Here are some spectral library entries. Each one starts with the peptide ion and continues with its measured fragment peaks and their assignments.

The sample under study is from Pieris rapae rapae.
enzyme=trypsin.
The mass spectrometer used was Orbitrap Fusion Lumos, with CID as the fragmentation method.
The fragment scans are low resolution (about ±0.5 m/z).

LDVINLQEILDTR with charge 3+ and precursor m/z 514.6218
{496.99, 100%}
{504.10, 48%} "y4"
{505.27, 44%}
{391.10, 43%} "y3"
{576.37, 34%} "b10++"
{498.03, 30%}
{496.24, 29%}
{506.34, 29%}
{455.15, 15%}
{479.03, 15%}
{452.08, 15%}
{469.05, 14%}
{609.90, 14%}
{926.35, 14%}
{487.22, 14%} "y4-NH3"
{479.98, 13%}
{746.44, 13%} "y6"
{925.36, 13%} "b8"
{617.19, 12%} "y5"
{463.15, 12%} "b8++"
{672.07, 12%}
{607.76, 12%} "y10++"
{276.08, 11%} "y2"
{435.18, 11%}
{453.04, 11%}
{494.08, 11%} "y8++"
{451.07, 11%}
{309.11, 11%} "y5++"
{425.02, 10%}
{398.93, 10%} "b7++"
{484.28, 10%}
{416.18, 10%}
{503.23, 10%}
{243.08, 9%}
{554.95, 9%}
{371.03, 9%}
{495.09, 8%}
{561.02, 8%}
{297.10, 8%}
{671.09, 8%}
{482.83, 8%}
{705.41, 7%}
{245.21, 7%}
{465.49, 7%}
{651.39, 7%}
{491.38, 7%}
{472.19, 7%}
{320.13, 7%}
{463.91, 6%}
{458.13, 6%}
{441.09, 6%} "b4"
{483.57, 6%}
{492.82, 6%}
{467.10, 6%}
{658.28, 6%}
{747.34, 6%} "y6 isotope"
{460.59, 5%}
{436.68, 5%}
{728.35, 5%}
{442.13, 5%}
{393.12, 5%}
{439.74, 5%}
{508.04, 5%}
{339.96, 5%}
{797.33, 5%}
{618.25, 5%} "y5 isotope"
{562.02, 5%}
{343.10, 5%}
{462.23, 5%}
{327.97, 5%} "b3"
{252.60, 5%}
{500.62, 5%}
{699.08, 5%}
{698.33, 5%}
{559.52, 4%}
{648.75, 4%}
{1039.22, 4%}
{501.65, 4%}
{786.50, 4%}
{391.95, 4%} "y3 isotope"
{273.07, 4%}
{488.66, 4%}
{219.98, 4%}
{425.85, 4%}
{713.13, 4%}
{577.17, 4%}
{623.89, 4%}
{355.96, 4%}
{437.77, 4%}
{542.50, 4%}
{556.14, 4%}
{823.41, 4%}
{447.96, 4%}
{531.08, 4%}
{296.02, 4%}
{281.01, 4%}
{439.05, 4%}
{229.10, 4%} "b2"
{300.64, 3%}
{544.18, 3%}
Reliability: 0.99

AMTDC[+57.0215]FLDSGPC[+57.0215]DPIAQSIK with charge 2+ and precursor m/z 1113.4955
{1095.75, 100%}
{1272.55, 76%} "y12"
{1128.51, 62%} "y10"
{1086.59, 57%}
{1273.65, 56%} "y12 isotope"
{1066.06, 54%}
{1059.63, 53%}
{973.81, 52%}
{1075.78, 49%}
{1185.49, 49%} "y11"
{756.33, 47%} "y7"
{1095.05, 44%}
{1074.54, 41%}
{1073.68, 38%}
{1096.95, 38%}
{1186.55, 38%} "y11 isotope"
{1048.46, 37%}
{1081.56, 37%}
{950.44, 36%}
{1078.52, 36%}
{1091.35, 35%}
{1093.99, 35%}
{1045.27, 32%}
{1349.78, 32%}
{945.03, 32%}
{985.87, 31%}
{1500.66, 29%} "y14"
{1252.87, 29%}
{1077.52, 29%}
{1069.35, 29%}
{1062.10, 29%}
{1388.55, 28%}
{1088.95, 27%}
{1680.55, 27%} "b15"
{1080.47, 27%}
{1082.20, 27%}
{1024.55, 26%}
{1228.60, 26%}
{957.34, 26%}
{1488.17, 25%}
{988.71, 25%}
{1062.99, 25%}
{1084.31, 25%}
{1023.47, 25%} "b9-H2O"
{1013.47, 25%} "y9-H2O or a9"
{1060.30, 24%}
{1387.51, 23%} "y13"
{598.29, 23%}
{1473.08, 23%}
{1251.58, 23%}
{1055.96, 23%}
{757.29, 23%} "y7 isotope"
{1012.29, 23%}
{1448.72, 22%}
{966.79, 22%}
{936.86, 22%}
{1092.91, 22%}
{949.38, 21%}
{1719.77, 21%}
{982.72, 21%}
{1470.47, 21%} "b13"
{914.03, 21%}
{1072.79, 21%}
{1042.67, 20%}
{1014.55, 20%}
{1659.62, 20%}
{919.97, 20%}
{1041.16, 20%} "b9"
{1058.08, 20%}
{1250.55, 20%}
{1098.19, 19%}
{795.38, 19%}
{999.91, 19%}
{1201.54, 19%}
{1038.32, 19%}
{1067.72, 19%}
{971.08, 19%}
{952.17, 19%}
{991.05, 18%}
{546.23, 18%} "y5"
{954.31, 18%} "b8"
{1035.88, 18%}
{1026.32, 17%}
{918.05, 17%}
{817.72, 17%}
{1202.34, 17%}
{1209.57, 17%}
{853.16, 17%}
{1087.75, 17%}
{1308.01, 16%}
{1481.61, 16%}
{1092.18, 16%}
{836.74, 16%}
{1502.99, 16%}
{994.08, 16%}
{1064.96, 16%}
{1278.57, 16%}
{984.24, 16%}
{904.27, 16%}
{1101.47, 15%}
Reliability: 0.99

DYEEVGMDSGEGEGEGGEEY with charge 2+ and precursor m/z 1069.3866
{1502.34, 100%} "y15"
{1503.27, 66%} "y15 isotope"
{1398.33, 58%} "b13"
{1602.39, 53%}
{636.15, 50%} "b5"
{1315.28, 49%}
{1048.12, 46%}
{1314.40, 44%} "y13"
{1321.17, 43%}
{978.81, 43%}
{939.21, 42%} "b8"
{824.21, 40%} "b7"
{1212.26, 39%} "b11"
{740.18, 38%} "y7"
{537.18, 36%} "b4"
{1044.39, 35%}
{825.15, 35%}
{926.24, 34%} "y9"
{1399.31, 34%} "b13 isotope"
{1584.49, 33%} "b15"
{1601.42, 31%} "y16"
{927.22, 30%}
{637.07, 29%}
{598.25, 28%}
{1504.32, 28%}
{1199.29, 28%} "y12"
{1213.35, 27%} "b11 isotope"
{1192.20, 25%}
{841.17, 25%}
{741.14, 23%} "y7 isotope"
{1113.17, 23%}
{1427.01, 22%}
{1264.91, 22%}
{1051.81, 21%}
{1585.48, 20%} "b15 isotope"
{1445.23, 19%}
{1090.95, 19%}
{1026.25, 19%} "b9"
{1200.22, 18%} "y12 isotope"
{1102.41, 18%}
{980.83, 17%}
{1133.29, 17%}
{1586.25, 16%}
{1273.14, 16%}
{694.20, 15%}
{693.10, 15%} "b6"
{995.71, 15%}
{1000.08, 14%}
{928.11, 14%}
{1290.31, 14%}
{865.68, 13%}
{923.15, 13%}
{1049.78, 13%}
{1280.60, 13%}
{1038.73, 13%}
{1027.41, 13%} "b9 isotope"
{1114.78, 12%}
{1046.77, 12%}
{1145.30, 12%}
{940.04, 12%} "b8 isotope"
{1168.47, 11%}
{1042.16, 11%}
{1045.61, 11%}
{1194.21, 11%}
{1035.20, 11%}
{745.22, 11%}
{763.07, 11%}
{1730.60, 11%} "y17"
{918.33, 11%}
{1827.50, 11%} "b18"
{1381.46, 10%}
{492.98, 10%}
{898.48, 10%}
{1106.47, 10%}
{1373.57, 10%}
{946.33, 9%}
{1322.16, 9%}
{1008.56, 9%}
{609.11, 9%}
{922.27, 9%}
{973.76, 9%}
{537.89, 9%}
{1134.28, 9%}
{1270.26, 9%}
{683.28, 9%} "y6"
{1226.34, 9%}
{1031.46, 9%}
{909.81, 8%}
{1001.11, 8%}
{964.07, 8%}
{970.06, 8%}
{1315.94, 8%}
{947.49, 8%}
{1342.72, 8%}
{969.22, 8%}
{1484.19, 8%}
{1637.51, 8%}
{1616.21, 8%}
{1029.43, 8%}
{961.70, 8%}
Reliability: 0.99

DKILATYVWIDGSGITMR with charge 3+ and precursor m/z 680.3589
{659.88, 100%} "b11++"
{662.94, 83%}
{407.17, 66%} "y3"
{659.12, 60%}
{836.32, 56%} "y8"
{817.84, 55%}
{602.43, 51%} "b10++"
{628.13, 50%}
{661.93, 48%}
{545.97, 43%} "b9++"
{721.20, 42%} "y7"
{760.53, 35%} "b14++"
{660.86, 33%}
{837.24, 33%} "y8 isotope"
{722.23, 33%}
{577.17, 32%} "y5"
{368.97, 32%}
{816.67, 31%} "b15++"
{635.51, 31%}
{645.36, 30%}
{588.43, 29%}
{807.96, 28%}
{618.39, 28%}
{655.05, 26%}
{631.60, 26%}
{941.53, 25%}
{658.36, 24%}
{642.26, 24%} "b6"
{904.38, 24%} "b8"
{520.26, 23%} "y4"
{761.33, 22%}
{828.86, 21%}
{664.34, 21%} "y6"
{295.06, 21%}
{668.56, 21%}
{593.20, 20%}
{1091.45, 20%}
{731.78, 20%} "b13++"
{858.56, 19%}
{541.20, 19%} "b5"
{648.05, 19%}
{603.29, 18%}
{663.66, 18%}
{1090.45, 18%} "b9"
{831.58, 18%}
{568.08, 18%}
{620.12, 17%}
{949.28, 17%} "y9"
{665.31, 17%}
{568.77, 16%}
{826.36, 16%}
{671.37, 15%}
{723.23, 15%}
{460.05, 15%}
{544.22, 15%}
{867.40, 14%} "b16++"
{931.36, 14%}
{905.32, 14%} "b8 isotope"
{654.10, 14%}
{591.94, 14%}
{868.63, 14%}
{559.14, 14%}
{805.40, 13%} "b7"
{649.90, 13%}
{751.09, 13%}
{912.26, 13%}
{306.11, 13%} "y2"
{601.07, 13%}
{629.02, 13%}
{719.43, 13%}
{612.20, 12%}
{762.08, 12%}
{699.41, 12%} "y12++"
{811.61, 12%}
{518.90, 12%}
{408.15, 12%} "y3 isotope"
{883.27, 12%}
{221.10, 11%}
{651.54, 11%}
{670.41, 11%}
{617.38, 11%}
{644.13, 11%}
{561.84, 11%}
{470.33, 11%} "b4"
{466.28, 11%}
{475.42, 11%} "y9++"
{575.86, 11%}
{924.40, 10%}
{453.14, 10%}
{667.17, 10%}
{942.20, 10%}
{622.66, 10%}
{639.95, 10%}
{932.75, 10%}
{604.51, 10%}
{802.99, 9%}
{1092.36, 9%}
{776.12, 9%}
{585.18, 9%}
{736.29, 9%}
Reliability: 0.99